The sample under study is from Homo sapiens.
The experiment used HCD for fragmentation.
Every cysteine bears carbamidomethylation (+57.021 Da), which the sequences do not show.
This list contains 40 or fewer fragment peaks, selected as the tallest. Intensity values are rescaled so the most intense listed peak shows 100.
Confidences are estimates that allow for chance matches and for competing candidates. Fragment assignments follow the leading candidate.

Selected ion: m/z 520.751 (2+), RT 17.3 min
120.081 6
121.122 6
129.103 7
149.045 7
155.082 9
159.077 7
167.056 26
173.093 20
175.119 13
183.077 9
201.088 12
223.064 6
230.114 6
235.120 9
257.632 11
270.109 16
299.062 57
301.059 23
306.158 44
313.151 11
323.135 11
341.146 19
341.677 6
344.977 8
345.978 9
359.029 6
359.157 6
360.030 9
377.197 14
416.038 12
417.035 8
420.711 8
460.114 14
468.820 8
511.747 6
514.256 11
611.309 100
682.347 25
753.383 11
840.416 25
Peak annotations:
175.119: y1 +R
306.158: y2 +M
377.197: y3 +A
514.256: y4 +H
611.309: y5 +P
682.347: y6 +A
341.677: y6++
753.383: y7 +A
840.416: y8 +S
420.711: y8++
201.088: b2 +EA
359.157: b4 +SA
183.077: b2-H2O
270.109: b3-H2O
341.146: b4-H2O
173.093: a2
511.747: precursor-H2O++
159.077: internal AS
230.114: internal ASA
235.120: internal PH
Potential peptides:
  EASAAPHAMR, 99%
Modifications: none; Molecular formula: C42H69N15O14S; Monoisotopic mass: 1039.4869 Da; Bonds covered: 8 of 9; From protein: Galactokinase (GALK1, P51570)